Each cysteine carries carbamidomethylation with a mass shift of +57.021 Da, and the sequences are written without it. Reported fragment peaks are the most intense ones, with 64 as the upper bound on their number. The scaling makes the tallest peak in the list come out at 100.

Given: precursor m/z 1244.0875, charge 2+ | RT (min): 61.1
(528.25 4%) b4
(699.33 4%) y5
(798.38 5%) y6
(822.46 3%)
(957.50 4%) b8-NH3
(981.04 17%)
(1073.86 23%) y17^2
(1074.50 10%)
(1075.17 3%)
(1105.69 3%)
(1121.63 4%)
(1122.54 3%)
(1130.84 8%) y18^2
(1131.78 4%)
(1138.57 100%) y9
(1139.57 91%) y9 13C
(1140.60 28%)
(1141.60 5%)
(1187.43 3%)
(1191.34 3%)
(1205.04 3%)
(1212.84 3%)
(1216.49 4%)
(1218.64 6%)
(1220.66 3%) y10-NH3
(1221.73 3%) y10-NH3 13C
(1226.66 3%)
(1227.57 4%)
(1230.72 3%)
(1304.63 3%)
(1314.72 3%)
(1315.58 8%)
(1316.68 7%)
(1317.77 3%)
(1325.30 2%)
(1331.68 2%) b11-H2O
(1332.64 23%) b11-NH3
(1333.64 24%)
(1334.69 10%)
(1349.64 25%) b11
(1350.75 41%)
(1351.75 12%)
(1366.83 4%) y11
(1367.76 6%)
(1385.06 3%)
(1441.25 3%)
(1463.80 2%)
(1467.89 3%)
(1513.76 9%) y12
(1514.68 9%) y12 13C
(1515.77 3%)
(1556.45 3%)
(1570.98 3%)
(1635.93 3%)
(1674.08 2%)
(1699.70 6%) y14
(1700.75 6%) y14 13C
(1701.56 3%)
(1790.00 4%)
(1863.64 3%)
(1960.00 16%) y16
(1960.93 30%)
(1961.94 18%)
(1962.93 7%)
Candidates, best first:
  NLNWPYGEFEVPQDVYDVFR: confident
Modifications: none
Formula: C117H159N27O34
Calculated monoisotopic mass: 2486.1543 Da
Precursor error: +2.5 ppm
Share of listed intensity explained: 52%
Backbone bonds with an ion: 9 of 19
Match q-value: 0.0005
Source protein: transketolase (CHLRE_02g080200v5, A8IAN1)
Protein positions: 330-349
Organism: Chlamydomonas reinhardtii
Order not shown by the fragments: N1-L2, P5-Y6, G7-E8, E10-V11, P12-D14, Y16-R20

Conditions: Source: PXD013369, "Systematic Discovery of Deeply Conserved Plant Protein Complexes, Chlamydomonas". Taxon: Chlamydomonas reinhardtii. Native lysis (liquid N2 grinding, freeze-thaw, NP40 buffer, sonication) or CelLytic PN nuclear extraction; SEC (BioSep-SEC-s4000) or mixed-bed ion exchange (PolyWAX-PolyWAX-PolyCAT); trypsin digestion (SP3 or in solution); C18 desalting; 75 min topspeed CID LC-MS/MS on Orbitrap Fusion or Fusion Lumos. Sample conditions: run type: fraction series; material: whole cells; fraction: 50. Protease used: trypsin. Fragmentation | CID. Fragments were measured at unit resolution, so match them within 0.5 m/z.